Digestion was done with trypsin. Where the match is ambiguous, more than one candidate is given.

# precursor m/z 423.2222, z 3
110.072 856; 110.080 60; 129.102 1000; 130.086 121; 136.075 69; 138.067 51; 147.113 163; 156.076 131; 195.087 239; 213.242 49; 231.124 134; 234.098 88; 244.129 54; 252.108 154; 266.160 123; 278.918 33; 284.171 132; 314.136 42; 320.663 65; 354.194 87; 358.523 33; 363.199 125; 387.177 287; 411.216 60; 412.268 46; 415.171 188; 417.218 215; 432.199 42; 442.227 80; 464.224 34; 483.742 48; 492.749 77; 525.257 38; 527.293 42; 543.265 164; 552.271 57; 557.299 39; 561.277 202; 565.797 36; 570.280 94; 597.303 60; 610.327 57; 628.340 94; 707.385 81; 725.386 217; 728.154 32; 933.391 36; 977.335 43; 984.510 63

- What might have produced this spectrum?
  #1 HGGYKPTDKHK (99%)

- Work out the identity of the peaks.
  110.072  H immonium
129.102  y1-H2O
130.086  y1-NH3
136.075  Y immonium
147.113  y1
195.087  b2
234.098  b3-H2O
244.129  int. DK
252.108  b3
266.160  y2-H2O
284.171  y2
314.136  int. PTD
320.663  b6(2+)
354.194  y6-H2O(2+)
363.199  y6(2+)
387.177  a4
412.268  y3
415.171  b4
417.218  p-H2O(3+)
442.227  int. KPTD
483.742  b9-H2O(2+)
492.749  b9(2+)
525.257  b5-H2O
527.293  y4
543.265  b5
552.271  b10-H2O(2+)
561.277  b10(2+)
565.797  y10(2+)
610.327  y5-H2O
628.340  y5
707.385  y6-H2O
725.386  y6